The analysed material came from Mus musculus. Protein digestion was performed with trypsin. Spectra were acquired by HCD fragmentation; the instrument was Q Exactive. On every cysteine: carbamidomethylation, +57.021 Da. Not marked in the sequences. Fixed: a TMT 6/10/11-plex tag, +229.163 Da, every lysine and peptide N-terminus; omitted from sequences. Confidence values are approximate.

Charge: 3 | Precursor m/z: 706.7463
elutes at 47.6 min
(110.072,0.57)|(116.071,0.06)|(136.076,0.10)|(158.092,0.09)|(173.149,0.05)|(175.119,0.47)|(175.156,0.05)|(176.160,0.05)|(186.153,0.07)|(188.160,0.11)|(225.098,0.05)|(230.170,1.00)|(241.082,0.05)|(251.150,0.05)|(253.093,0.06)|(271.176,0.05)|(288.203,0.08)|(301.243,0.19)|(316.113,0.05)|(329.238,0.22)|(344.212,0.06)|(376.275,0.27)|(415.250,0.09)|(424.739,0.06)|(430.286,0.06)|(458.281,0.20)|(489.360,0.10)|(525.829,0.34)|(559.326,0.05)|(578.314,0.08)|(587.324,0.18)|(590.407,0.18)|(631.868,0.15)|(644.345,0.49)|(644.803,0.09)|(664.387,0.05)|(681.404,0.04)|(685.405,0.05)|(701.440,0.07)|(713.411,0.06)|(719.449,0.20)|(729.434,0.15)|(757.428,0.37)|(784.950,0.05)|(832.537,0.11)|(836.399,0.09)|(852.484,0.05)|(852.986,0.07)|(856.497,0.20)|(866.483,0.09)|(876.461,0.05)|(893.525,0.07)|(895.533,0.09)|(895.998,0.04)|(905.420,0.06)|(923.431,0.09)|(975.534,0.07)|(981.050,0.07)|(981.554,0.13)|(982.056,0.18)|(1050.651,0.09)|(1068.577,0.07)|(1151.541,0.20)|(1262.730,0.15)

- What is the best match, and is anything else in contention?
  VEEGIVPDKE[Methyl]YVLR
Match probability: 0.90

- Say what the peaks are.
  175.119,y1 +R
288.203,y2 +L
1050.651,y6
525.829,y6++
1262.730,y8 +PD
631.868,y8++
681.404,y9++ +V
329.238,b1 +V
458.281,b2 +E
587.324,b3 +E
644.345,b4 +G
757.428,b5 +I
856.497,b6 +V
1068.577,b8 +PD
784.950,b10++ +KE[Methyl]
866.483,b11++ +Y
158.092,y1-NH3
271.176,y2-NH3
729.434,y10-NH3++
301.243,a1
430.286,a2
559.326,a3
316.113,int EEG
664.387,int KE[Methyl]Y
876.461,int PDKE[Methyl]Y
975.534,int PDKE[Methyl]YV
136.076,immonium Y
230.170,whole tag

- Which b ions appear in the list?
  b1, b2, b3, b4, b5, b6, b8, b10 and b11.

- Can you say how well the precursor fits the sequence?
  The calculated m/z equals 706.7452; accordingly, the error equals +1.5 ppm.

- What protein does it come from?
  Titin (Ttn, A2ASS6), residues 16135 to 16148.